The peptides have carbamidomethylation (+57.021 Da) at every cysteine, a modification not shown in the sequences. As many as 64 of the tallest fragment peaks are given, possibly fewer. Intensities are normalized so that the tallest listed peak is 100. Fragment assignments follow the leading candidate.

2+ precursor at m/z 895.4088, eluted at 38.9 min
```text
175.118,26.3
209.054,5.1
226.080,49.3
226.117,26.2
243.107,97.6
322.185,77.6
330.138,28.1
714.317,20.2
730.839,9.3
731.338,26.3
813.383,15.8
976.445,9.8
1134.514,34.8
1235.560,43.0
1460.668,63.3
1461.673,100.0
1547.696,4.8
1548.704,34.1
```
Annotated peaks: [(175.118, "y1 +R"), (322.185, "y2 +F"), (714.317, "y5 +NYD"), (813.383, "y6 +V"), (976.445, "y7 +Y"), (1134.514, "y9 +GT"), (1235.560, "y10 +T"), (1460.668, "y12 +PQ"), (730.839, "y12++"), (1547.696, "y13 +S"), (243.107, "b2 +NQ"), (330.138, "b3 +S"), (226.080, "b2-NH3"), (226.117, "internal-PQ"), (1461.673, "y12 isotope")]
Best match: NQSPQTGTYVNYDFR (0.99)
Mods: none
Chemical formula: C78H112N22O27
Precursor mass error: -2.1 ppm
Matched intensity: 90%
Bonds covered: 9 of 14
Neutral mass: 1788.803 Da

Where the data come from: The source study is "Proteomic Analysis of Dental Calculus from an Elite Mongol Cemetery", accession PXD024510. Recorded for this sample: organism: Homo sapiens; material: dental calculus (archaeological); extract: SP3 protein extraction, trypsin digest. Enzyme used for proteolysis: trypsin. Source instrument: Q Exactive.